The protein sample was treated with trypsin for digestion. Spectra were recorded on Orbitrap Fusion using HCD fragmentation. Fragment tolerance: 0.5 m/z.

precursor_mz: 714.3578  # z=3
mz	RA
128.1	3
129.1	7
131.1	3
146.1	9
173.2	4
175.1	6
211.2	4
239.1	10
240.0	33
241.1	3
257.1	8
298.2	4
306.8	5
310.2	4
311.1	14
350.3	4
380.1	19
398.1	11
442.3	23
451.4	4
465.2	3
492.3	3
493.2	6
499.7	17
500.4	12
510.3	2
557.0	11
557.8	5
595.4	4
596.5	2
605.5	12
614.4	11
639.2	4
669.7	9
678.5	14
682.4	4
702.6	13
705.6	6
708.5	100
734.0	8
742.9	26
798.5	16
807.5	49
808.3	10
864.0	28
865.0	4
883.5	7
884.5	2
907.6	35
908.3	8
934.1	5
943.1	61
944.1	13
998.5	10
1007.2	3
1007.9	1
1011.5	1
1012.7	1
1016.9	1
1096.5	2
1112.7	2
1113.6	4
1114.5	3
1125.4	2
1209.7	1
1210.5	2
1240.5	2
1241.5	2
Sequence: QQASLEEQNN(deam)DALSPAIRR
P(correct): 65%
Other contenders: QQASLEEQN(deam)NDALSPAIRR, 20%
The fragments leave the site open.
Peak identities for the leading candidate: y1 (175.1) | y5++ (306.8) | y6++ (350.3) | y8 (883.5) | y8++ (442.3) | y9 (998.5) | y9++ (499.7) | y10 (1113.6) | y11++ (614.4) | y12++ (678.5) | y13++ (742.9) | y14++ (807.5) | y15++ (864.0) | y16++ (907.6) | y17++ (943.1) | y18++ (1007.2) | b2 (257.1) | y5-NH3 (595.4) | y6-NH3 (682.4) | y13-H2O++ (734.0) | y14-H2O++ (798.5) | y17-H2O++ (934.1) | b2-H2O (239.1) | b2-NH3 (240.0) | b3-H2O (310.2) | b3-NH3 (311.1) | b4-NH3 (398.1) | b5-H2O (510.3) | b6-H2O (639.2) | b11-H2O (1240.5) | y16+++ or y11-H2O++ (605.5) | prec-H2O+++ (708.5) | y8 isotope (884.5) | y10 isotope (1114.5)